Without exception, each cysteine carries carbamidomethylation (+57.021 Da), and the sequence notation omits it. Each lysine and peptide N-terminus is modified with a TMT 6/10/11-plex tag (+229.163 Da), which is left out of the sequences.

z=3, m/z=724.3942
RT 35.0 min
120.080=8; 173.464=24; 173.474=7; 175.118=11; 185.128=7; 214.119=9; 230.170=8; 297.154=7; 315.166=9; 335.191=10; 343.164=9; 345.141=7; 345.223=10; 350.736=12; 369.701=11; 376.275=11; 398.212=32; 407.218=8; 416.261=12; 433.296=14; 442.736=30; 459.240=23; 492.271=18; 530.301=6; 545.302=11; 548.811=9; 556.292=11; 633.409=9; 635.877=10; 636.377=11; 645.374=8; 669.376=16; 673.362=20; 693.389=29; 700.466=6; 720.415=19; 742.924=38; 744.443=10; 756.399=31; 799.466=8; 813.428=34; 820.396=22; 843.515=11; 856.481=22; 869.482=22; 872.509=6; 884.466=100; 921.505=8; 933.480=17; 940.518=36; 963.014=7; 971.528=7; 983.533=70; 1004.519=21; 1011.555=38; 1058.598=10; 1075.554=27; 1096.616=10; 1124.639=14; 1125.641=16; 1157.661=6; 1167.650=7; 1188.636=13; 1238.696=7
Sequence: NDPLSGAVIAAIM(ox)QEAGLR
Confidence in the match: 99%
PTMs: oxidation on M13
Chemical formula: C90[13C]4H160N25[15N]O30S
Monoisotopic mass: 2170.1619 Da
Protein: 26S proteasome regulatory subunit 6B homolog (CTHT_0016320, G0S283)
Ions assigned: y1+ = 175.12, IA internal = 185.13, whole tag = 230.17, SGAV internal = 315.17, y3+ = 345.22, y4+ = 416.26, b2+ = 459.24, y5+ = 545.30, b3+ = 556.29, b4+ = 669.38, y6+ = 673.36, y7-CH4SO+ = 756.40, b6+ = 813.43, y7+ = 820.40, y8-CH4SO+ = 869.48, b7+ = 884.47, y8+ = 933.48, y9-CH4SO+ = 940.52, b8+ = 983.53, y9+ = 1004.52, y10-CH4SO+ = 1011.56, y10+ = 1075.55, b9+ = 1096.62, y11-CH4SO+ = 1124.64, y11-CH4SO+ 13C = 1125.64, b10+ = 1167.65, y11+ = 1188.64, b11+ = 1238.70

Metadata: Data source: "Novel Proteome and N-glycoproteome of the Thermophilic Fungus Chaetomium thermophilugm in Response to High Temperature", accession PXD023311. Taxon: Thermochaetoides thermophila. Sample details: strain: CGMCC 3.17990; material: mycelium; medium: CCM medium; time: 3 days growth; temperature: 30, 50 and 55 °C mixed in one TMT set; fraction: 1. The protease here was trypsin. Run on Q Exactive Plus, fragmented with HCD.